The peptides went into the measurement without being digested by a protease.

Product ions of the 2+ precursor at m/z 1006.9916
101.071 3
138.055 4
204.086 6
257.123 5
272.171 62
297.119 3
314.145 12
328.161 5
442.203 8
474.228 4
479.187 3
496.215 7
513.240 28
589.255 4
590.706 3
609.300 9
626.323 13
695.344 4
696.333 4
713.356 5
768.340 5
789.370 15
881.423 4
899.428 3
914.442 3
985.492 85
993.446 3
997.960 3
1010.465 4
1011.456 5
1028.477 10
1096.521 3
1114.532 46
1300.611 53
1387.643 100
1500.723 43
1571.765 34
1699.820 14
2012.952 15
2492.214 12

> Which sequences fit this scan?
  NAQQALSWEPVSLDSDPR: near certain

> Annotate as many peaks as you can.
[(101.071, "Imm-Q"), (257.123, "int(QQ)"), (272.171, "y2"), (297.119, "b3-NH3"), (314.145, "b3"), (328.161, "int(AQQ)"), (442.203, "b4"), (474.228, "y4"), (496.215, "b5-NH3"), (513.240, "b5"), (589.255, "y5"), (609.300, "b6-NH3"), (626.323, "b6"), (695.344, "b7-H2O"), (696.333, "b7-NH3"), (713.356, "b7"), (789.370, "y7"), (881.423, "b8-H2O"), (899.428, "b8"), (914.442, "y16++"), (985.492, "y9"), (1010.465, "b9-H2O"), (1011.456, "b9-NH3"), (1028.477, "b9"), (1096.521, "y10-H2O"), (1114.532, "y10"), (1300.611, "y11"), (1387.643, "y12"), (1500.723, "y13"), (1571.765, "y14"), (1699.820, "y15"), (2012.952, "precursor")]

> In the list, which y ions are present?
y2, y4, y5, y7, y9, y10, y11, y12, y13, y14, y15 and y16.